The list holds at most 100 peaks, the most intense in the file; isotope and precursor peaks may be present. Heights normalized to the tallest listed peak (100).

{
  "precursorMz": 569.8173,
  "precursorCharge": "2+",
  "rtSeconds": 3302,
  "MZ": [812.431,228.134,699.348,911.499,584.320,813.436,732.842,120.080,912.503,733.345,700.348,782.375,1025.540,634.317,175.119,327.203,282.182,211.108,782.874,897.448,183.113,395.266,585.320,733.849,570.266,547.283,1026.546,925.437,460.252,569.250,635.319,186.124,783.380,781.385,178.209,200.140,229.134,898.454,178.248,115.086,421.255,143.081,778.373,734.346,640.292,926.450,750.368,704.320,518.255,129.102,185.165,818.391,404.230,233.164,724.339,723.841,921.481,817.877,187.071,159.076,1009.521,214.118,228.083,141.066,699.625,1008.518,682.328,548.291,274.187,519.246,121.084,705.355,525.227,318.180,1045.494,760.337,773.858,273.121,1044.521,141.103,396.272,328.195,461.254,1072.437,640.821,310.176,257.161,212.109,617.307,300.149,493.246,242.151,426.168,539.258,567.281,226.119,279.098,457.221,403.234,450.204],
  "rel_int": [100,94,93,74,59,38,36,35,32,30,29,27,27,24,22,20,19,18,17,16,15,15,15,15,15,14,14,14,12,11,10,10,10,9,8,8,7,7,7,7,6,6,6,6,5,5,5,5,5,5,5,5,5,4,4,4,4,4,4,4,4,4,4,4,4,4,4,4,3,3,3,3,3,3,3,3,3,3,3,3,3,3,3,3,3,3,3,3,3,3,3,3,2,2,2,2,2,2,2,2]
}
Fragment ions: 175.119 = y1, 274.187 = y2, 421.255 = y3, 584.320 = y4, 699.348 = y5, 812.431 = y6, 911.499 = y7, 1025.540 = y8, 228.134 = b2, 327.203 = b3, 257.161 = y2-NH3, 404.230 = y3-NH3, 1008.518 = y8-NH3, 211.108 = b2-NH3, 310.176 = b3-NH3, 200.140 = a2, 186.124 = internal-NV-CO, 214.118 = internal-NV, 279.098 = internal-DY, 426.168 = internal-DYF, 120.080 = Imm-F, 121.084 = Imm-F isotope, 212.109 = b2-NH3 isotope, 585.320 = y4 isotope, 700.348 = y5 isotope, 813.436 = y6 isotope, 912.503 = y7 isotope, 1009.521 = y8-NH3 isotope, 1026.546 = y8 isotope
Call: LNVIDYFVR, probability 0.99
Mods: none | Calculated monoisotopic mass: 1137.6182 Da | Error: +1.6 ppm | Intensity explained: 58% | Backbone bonds with an ion: 8 of 8 | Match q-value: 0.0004

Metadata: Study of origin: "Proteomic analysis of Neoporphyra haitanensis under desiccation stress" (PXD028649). Origin (species): Pyropia haitanensis. Sample conditions: material: thalli; treatment: desiccation to 5% relative water content. The peptides come from proteins digested with trypsin. Setup: Orbitrap Fusion Lumos, HCD.